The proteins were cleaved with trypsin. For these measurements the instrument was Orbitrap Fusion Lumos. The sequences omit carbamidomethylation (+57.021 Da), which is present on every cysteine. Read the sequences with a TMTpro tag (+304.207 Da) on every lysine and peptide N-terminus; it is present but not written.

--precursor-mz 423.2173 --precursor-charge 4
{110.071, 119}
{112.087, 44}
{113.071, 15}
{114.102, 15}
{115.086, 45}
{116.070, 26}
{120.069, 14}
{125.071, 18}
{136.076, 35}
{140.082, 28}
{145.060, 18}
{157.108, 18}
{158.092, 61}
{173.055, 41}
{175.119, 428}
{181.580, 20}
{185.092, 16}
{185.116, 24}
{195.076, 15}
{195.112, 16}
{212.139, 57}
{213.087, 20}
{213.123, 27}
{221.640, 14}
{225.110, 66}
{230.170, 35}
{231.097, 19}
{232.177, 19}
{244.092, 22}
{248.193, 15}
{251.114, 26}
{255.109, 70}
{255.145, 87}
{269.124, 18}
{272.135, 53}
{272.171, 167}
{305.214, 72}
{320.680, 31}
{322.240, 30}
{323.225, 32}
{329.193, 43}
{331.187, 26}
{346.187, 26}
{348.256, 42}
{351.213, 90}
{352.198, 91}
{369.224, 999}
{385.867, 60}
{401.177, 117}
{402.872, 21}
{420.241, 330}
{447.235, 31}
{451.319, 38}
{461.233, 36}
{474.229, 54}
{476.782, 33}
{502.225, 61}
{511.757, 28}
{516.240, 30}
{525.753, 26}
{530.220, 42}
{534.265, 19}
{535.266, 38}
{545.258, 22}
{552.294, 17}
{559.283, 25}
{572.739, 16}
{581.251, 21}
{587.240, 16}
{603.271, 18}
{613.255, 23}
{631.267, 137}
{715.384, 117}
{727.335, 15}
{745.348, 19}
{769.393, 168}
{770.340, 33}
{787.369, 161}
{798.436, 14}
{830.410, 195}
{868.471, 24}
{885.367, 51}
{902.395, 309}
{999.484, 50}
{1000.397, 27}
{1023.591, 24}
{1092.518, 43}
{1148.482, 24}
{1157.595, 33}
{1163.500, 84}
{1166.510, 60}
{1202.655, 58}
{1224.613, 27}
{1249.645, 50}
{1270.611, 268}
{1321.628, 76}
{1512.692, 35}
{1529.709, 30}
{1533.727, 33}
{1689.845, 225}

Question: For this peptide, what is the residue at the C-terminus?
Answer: The residue is arginine (R).

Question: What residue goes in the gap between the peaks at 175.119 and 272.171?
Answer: The observed gap, 97.052, agrees with the residue mass of proline (P), 97.053.

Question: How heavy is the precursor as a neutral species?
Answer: With 1.00728 as the proton mass, (m/z − 1.00728) × 4 = 1688.840 Da.

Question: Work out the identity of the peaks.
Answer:
mz,ion
175.119,y1 +R
272.171,y2 +P
369.224,y3 +P
185.116,y3++
320.680,y5++ +RD
769.393,y6 +E
999.484,y8 +TE
385.867,y9+++ +R
1270.611,y10 +D
420.241,b1 +D
535.266,b2 +D
346.187,b3++ +R
461.233,b5++ +TE
525.753,b6++ +E
402.872,b7+++ +R
1321.628,b8 +D
157.108,y1-H2O
158.092,y1-NH3
255.145,y2-NH3
351.213,y3-H2O
352.198,y3-NH3
1689.845,precursor
185.092,DP-CO internal
195.112,PP internal
213.087,DP internal
231.097,TE internal
272.135,DR internal
401.177,ERD internal
502.225,DRTE internal
516.240,RTEE internal
530.220,EERD internal
112.087,immonium R-NH3
305.214,intact tag

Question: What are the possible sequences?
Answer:
1. DDRTEERDPPR | very high, 99%

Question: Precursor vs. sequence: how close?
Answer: Since the calculated m/z is 423.2173, the error works out to -0.1 ppm.

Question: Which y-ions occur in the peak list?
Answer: y1, y2, y3, y5, y6, y8, y9 and y10.

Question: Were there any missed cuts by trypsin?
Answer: No cut occurred after R3 and R7, so the count is 2.